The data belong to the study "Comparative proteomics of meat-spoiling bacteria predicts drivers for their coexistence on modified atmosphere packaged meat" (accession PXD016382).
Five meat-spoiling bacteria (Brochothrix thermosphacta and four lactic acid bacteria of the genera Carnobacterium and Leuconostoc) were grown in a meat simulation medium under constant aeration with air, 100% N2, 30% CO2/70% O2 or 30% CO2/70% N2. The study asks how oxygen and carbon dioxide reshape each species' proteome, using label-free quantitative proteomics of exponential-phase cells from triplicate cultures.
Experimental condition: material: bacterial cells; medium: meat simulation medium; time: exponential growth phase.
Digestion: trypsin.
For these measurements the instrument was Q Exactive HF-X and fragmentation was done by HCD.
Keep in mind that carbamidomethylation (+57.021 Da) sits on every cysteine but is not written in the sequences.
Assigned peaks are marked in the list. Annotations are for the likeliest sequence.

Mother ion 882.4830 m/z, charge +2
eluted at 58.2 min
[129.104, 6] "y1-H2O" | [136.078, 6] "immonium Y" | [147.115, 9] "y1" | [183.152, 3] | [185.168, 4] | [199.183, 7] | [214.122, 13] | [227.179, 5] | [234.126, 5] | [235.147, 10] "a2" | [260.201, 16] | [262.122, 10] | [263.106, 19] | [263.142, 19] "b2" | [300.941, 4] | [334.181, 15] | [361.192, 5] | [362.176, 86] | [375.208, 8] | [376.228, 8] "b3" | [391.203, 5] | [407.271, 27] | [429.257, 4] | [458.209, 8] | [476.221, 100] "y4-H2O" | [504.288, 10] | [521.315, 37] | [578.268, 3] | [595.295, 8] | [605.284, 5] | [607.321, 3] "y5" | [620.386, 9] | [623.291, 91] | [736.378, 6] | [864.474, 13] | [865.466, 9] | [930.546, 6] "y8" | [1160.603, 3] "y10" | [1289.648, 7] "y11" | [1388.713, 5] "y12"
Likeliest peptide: VYIVEDDPIILESMK
ID confidence: 0.90
PTMs: none | Formula: C80H130N16O26S | Precursor mass error: +25.6 ppm | Share of listed intensity explained: 29% | Backbone bonds with an ion: 7 of 14 | Measured neutral mass: 1762.951 Da